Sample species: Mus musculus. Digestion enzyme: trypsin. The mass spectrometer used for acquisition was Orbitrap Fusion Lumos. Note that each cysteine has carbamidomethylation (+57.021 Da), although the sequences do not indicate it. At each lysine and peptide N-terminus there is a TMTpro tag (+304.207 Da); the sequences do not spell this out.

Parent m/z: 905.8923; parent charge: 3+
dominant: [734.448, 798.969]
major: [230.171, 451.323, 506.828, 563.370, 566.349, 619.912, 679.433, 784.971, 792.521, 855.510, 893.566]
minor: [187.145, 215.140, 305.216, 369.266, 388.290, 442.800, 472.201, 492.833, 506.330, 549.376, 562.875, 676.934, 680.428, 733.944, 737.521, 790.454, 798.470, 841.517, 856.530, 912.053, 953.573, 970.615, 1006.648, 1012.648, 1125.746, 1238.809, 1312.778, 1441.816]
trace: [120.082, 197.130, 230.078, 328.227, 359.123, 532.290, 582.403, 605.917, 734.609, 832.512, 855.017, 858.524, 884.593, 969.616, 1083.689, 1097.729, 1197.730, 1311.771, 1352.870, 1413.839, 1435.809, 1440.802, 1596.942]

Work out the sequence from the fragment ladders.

A neutral mass of 2714.655 Da follows from the precursor at m/z 905.8923 with charge 3+.

With water plus a proton (19.018) as the starting point, the y ladder from the C-terminus reads:
y1 451.323: +432.305 = K(+304.21)
y2 566.349: +115.026 = D
y3 679.433: +113.084 = L/I
y4 792.521: +113.088 = L/I
y5 893.566: +101.045 = T
y6 1006.648: +113.082 = L/I
The whole peptide (MH+) lies 1709.01 above the last y ion, matching residues not identified by this step

The b ladder begins at 1.007 (a proton) and is read from the N-terminus:
b1 737.521: +736.514 = K(+304.21) with the terminal +304.21
b2 884.593: +147.072 = F
b3 1012.648: +128.055 = Q
b5 1238.809: +226.161 = a gap consistent with L/I + L/I
b6 1352.870: +114.061 = N
b8 1596.942: +244.072 = a gap consistent with D + E, or M(+15.99) + P

The complement of y 1006.648 lies 113.08 from b 1596.942: L/I

Putting the steps together: KFQ<gap 226.161>N<gap 244.072>LLTLLDK. This is not a full sequence. L is written for L/I.

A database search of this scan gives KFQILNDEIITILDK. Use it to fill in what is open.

226.161: IL, 226.168 by calculation
244.072: DE, 244.070 by calculation
The whole peptide comes to 2714.640 Da, against 2714.655 measured.

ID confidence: almost certain, 99%
Fragment matches:
120.082	immonium F
187.145	internal IT-CO
197.130	internal IT-H2O
215.140	internal IT
230.078	internal ND
305.216	cleaved tag
328.227	internal IIT
359.123	internal NDE
369.266	b1²⁺
442.800	b2²⁺
451.323	y1
506.828	b3²⁺
563.370	b4²⁺
566.349	y2
619.912	b5²⁺
676.934	b6²⁺
679.433	y3
734.448	b7²⁺
737.521	b1
790.454	b8-NH3²⁺
792.521	y4
798.969	b8²⁺
855.510	b9²⁺
884.593	b2
893.566	y5
912.053	b10²⁺
953.573	b11-H2O²⁺
1006.648	y6
1012.648	b3
1238.809	b5
1352.870	b6
1596.942	b8